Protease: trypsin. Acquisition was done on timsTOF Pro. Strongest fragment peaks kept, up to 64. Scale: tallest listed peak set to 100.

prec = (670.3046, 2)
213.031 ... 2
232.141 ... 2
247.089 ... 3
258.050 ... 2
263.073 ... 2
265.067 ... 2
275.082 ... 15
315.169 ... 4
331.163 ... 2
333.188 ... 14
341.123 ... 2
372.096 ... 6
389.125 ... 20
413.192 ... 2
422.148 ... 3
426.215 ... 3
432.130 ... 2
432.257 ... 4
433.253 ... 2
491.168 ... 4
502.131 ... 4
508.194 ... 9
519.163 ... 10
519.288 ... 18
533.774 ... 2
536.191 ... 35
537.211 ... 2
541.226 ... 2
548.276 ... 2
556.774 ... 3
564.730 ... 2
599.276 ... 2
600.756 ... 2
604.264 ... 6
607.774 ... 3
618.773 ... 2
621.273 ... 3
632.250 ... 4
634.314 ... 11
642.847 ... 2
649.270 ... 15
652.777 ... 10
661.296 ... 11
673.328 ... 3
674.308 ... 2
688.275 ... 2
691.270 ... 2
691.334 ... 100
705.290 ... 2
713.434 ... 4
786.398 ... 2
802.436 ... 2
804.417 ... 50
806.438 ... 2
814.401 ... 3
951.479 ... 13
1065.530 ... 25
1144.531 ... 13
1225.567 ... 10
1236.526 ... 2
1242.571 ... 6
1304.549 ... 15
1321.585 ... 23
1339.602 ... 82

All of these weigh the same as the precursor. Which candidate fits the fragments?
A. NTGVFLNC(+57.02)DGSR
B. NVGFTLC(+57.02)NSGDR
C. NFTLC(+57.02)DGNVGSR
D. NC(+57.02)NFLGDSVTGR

Result: D, NC(+57.02)NFLGDSVTGR. Count the b and y ions that match: 1 for A, 1 for B, 1 for C and 14 for D.

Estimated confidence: 99%
Fragment assignments:
ion	m/z
y2	232.141
y3	333.188
y4	432.257
y5	519.288
y6	634.314
y7	691.334
y8	804.417
y9	951.479
y10	1065.530
y11	1225.567
b2	275.082
b3	389.125
b4	536.191
b5	649.270
y7-H2O	673.328
y7-NH3	674.308
y8-H2O	786.398
b2-NH3	258.050
b3-NH3	372.096
b4-NH3	519.163
b5-NH3	632.250
b6-H2O	688.275
a2	247.089
a4	508.194
prec-H2O²⁺	661.296
prec	1339.602
int. C(+57.02)NF	422.148